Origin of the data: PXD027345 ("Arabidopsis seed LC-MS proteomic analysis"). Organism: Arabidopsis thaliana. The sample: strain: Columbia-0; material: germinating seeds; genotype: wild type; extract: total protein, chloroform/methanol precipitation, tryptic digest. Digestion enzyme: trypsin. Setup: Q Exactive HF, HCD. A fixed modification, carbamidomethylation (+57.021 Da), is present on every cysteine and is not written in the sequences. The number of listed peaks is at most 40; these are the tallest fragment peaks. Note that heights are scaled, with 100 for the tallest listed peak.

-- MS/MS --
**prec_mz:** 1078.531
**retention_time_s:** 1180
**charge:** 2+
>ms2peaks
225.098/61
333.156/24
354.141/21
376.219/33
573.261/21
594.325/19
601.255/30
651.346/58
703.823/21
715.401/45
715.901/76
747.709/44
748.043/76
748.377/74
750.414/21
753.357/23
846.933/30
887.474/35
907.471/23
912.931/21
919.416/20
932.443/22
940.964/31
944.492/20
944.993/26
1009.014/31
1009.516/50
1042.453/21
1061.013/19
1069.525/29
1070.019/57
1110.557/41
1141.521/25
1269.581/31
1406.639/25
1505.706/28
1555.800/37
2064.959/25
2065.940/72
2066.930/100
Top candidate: unknown
Observed mass: 2155.047 Da